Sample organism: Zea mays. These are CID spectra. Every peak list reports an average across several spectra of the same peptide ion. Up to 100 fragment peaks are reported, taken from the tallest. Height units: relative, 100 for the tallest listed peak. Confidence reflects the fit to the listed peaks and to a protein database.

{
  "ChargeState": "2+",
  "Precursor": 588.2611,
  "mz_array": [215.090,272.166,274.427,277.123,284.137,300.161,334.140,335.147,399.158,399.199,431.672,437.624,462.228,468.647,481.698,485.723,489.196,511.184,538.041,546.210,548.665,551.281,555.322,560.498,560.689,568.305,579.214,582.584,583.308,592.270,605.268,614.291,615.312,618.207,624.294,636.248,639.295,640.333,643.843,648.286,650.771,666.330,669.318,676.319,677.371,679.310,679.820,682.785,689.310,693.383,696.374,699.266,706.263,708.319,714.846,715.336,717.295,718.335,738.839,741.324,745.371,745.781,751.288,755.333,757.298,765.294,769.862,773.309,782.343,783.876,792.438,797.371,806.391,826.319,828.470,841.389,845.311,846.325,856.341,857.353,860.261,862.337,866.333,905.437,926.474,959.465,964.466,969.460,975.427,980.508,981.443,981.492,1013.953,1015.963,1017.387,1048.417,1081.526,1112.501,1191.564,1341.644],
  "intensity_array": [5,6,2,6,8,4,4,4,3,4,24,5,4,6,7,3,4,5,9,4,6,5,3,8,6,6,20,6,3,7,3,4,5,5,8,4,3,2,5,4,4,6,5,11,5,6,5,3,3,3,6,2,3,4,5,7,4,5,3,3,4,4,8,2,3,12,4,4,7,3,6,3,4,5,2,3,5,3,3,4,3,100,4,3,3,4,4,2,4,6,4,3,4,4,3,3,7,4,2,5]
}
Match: EAIPWDEC[Carbamidomethyl]R (confidence 99%)
Modifications: carbamidomethylation on C8; Formula: C50H74N14O17S; Explained intensity: 30%
Fragment matches: {"y6": 862.337, "y6++": 431.672, "y4": 579.214, "y5": 765.294, "y6-NH3": 845.311, "y7": 975.427, "y2": 335.147, "y6-NH3 13C": 846.325, "internal PWD": 399.158}